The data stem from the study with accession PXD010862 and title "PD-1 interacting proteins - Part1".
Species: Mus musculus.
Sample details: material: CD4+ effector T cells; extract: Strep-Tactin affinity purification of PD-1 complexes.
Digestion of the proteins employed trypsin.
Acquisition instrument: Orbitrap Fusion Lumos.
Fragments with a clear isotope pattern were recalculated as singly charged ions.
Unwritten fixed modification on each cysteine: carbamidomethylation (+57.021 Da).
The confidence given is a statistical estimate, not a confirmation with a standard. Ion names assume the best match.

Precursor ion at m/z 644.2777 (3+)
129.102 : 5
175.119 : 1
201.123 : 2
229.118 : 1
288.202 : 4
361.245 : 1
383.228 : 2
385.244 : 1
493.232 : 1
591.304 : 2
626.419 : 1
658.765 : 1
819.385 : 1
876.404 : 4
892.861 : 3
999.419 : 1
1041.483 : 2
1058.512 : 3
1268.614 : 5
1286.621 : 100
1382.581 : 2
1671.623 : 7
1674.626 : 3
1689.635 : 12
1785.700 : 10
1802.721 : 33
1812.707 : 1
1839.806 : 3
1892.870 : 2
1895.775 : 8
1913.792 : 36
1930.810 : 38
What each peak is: 658.765 (y10++) | 1689.635 (y13+ +EED) | 1802.721 (y14+ +L) | 1382.581 (b11+) | 892.861 (b14++ +QNC) | 129.102 (y1-H2O+) | 1671.623 (y13-H2O+) | 1785.700 (y14-NH3+) | 1930.810 (precursor+)
Possible peptides:
1. KLEEDQIIMEDQNCK with a calcium ion in place of two protons (+37.947 Da); the site is not settled: 0.40